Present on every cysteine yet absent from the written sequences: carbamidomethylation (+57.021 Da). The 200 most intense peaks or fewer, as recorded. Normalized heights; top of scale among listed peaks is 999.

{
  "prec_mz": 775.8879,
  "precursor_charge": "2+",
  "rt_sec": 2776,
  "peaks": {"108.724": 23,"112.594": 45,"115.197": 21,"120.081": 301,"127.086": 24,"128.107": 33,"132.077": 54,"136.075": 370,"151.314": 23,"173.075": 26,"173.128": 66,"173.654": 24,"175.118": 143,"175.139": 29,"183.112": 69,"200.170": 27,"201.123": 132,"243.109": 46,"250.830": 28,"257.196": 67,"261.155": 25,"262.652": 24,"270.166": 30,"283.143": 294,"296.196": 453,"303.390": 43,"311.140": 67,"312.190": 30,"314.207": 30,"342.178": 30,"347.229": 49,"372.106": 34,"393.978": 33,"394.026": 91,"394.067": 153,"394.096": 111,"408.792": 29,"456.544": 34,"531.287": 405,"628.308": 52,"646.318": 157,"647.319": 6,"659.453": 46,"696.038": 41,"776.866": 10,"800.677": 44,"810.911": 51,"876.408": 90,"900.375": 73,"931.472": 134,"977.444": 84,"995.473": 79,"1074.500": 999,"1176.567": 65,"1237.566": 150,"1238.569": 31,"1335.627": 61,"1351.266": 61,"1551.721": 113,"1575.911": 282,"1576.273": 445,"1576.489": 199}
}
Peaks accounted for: 175.118 y1; 531.287 y5; 646.318 y6; 876.408 y8; 977.444 y9; 1074.500 y10; 1237.566 y11; 201.123 b2; 314.207 b3; 628.308 y6-H2O; 183.112 b2-H2O; 296.196 b3-H2O; 173.128 a2; 136.075 imm. Y; 647.319 y6 13C; 1238.569 y11 13C
Peptide matches:
  VTIYPTTEN[+0.9840]GAIDR	99%
Modifications: deamidation on N9
Formula: C67H107N17O25
Theoretical neutral mass: 1549.7624 Da
Cleavages seen: 8 of 13
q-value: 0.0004
Protein: cGMP-dependent protein kinase (A0A3Q0KI04)
Protein positions: 304-317
Residues whose order the peaks leave open: V1-T2, T7-E8, G10-D13

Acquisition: Organism of origin: Schistosoma mansoni. Sample details: material: esophageal fragment of adult worm; time: adult, 45 days after mouse infection. The digest was prepared with trypsin. Analysis was carried out on Q Exactive HF.